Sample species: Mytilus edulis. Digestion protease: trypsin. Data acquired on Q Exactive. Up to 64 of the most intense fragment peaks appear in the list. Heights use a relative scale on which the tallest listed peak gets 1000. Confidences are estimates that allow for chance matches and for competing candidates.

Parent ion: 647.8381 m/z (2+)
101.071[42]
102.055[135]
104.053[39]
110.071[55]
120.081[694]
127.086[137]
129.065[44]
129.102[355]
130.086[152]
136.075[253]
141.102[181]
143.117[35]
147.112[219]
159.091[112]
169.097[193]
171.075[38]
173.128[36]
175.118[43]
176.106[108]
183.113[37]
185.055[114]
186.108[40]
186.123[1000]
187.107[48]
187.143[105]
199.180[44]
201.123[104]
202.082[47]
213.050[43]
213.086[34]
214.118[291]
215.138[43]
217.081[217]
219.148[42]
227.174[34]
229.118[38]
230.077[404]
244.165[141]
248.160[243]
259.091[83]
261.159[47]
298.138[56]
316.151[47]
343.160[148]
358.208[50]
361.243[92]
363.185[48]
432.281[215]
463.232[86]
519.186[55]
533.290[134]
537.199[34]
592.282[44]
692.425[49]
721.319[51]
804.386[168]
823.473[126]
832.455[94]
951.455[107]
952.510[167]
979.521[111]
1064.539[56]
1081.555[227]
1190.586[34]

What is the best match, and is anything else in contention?
TDVFWIGLTDK
Estimated confidence: 99%

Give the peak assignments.
120.081 -> imm(F) | 129.102 -> y1-H2O | 147.112 -> y1 | 217.081 -> b2 | 130.086 -> y1-NH3 | 533.290 -> y5 | 159.091 -> imm(W) | 979.521 -> y8 | 832.455 -> y7 | 298.138 -> b3-H2O | 363.185 -> y3 | 316.151 -> b3

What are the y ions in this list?
y1, y3, y5, y7 and y8.

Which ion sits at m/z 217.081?
What appears at m/z 217.081 is b2, namely the first 2 residues (TD), charge 1+.

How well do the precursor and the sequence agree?
Compared with the calculated m/z (647.8375), the error amounts to +0.9 ppm.